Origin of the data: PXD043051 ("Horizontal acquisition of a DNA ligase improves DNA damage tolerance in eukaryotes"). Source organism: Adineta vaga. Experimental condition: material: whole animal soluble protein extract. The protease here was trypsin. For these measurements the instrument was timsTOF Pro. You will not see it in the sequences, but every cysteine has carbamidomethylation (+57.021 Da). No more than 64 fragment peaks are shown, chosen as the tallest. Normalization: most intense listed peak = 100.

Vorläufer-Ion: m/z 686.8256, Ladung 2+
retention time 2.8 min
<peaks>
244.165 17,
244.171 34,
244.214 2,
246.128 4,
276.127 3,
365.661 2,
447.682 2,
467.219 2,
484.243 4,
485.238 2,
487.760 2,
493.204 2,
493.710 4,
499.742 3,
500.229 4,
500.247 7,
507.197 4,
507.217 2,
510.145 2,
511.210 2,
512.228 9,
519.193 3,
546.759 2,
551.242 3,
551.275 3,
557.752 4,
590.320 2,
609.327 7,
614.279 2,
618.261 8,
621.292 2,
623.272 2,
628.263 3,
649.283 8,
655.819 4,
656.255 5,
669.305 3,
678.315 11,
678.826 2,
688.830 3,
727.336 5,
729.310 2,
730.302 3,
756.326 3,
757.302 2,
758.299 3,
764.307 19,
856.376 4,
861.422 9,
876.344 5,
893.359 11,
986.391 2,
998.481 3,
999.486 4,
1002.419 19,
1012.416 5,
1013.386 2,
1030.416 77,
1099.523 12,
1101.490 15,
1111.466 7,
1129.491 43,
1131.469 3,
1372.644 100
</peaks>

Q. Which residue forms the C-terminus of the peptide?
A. Lysine, K.

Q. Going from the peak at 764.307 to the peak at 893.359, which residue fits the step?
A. Observed 129.052, residue mass 129.043, matched to glutamate (E).

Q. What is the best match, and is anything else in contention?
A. CLTHHDEHVPK
Match confidence: 0.99

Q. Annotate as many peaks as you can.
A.
1372.644 prec+
1030.416 b8+
1129.491 b9+
764.307 b6+
1002.419 a8+
244.165 y2+
1101.490 a9+
1099.523 y9+
678.315 prec-NH3++
893.359 b7+
512.228 b4+
861.422 y7+
649.283 b5+
609.327 y5+
1111.466 b9-H2O+
1012.416 b8-H2O+
246.128 a2+
999.486 y8+ isotope
998.481 y8+
499.742 y8++
519.193 internal-HHDE
621.292 a5+

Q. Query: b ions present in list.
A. b4, b5, b6, b7, b8 and b9.

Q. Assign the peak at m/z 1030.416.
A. The identity of the m/z 1030.416 peak is b8+: the first 8 residues (CLTHHDEH), charge 1+.

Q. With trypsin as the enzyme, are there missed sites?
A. Missed sites: 0.

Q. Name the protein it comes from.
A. Uncharacterized protein (EDS130_LOCUS32354, A0A815G3W5, Adineta ricciae), residues 348 to 358; number of other genes with the same peptide: 1.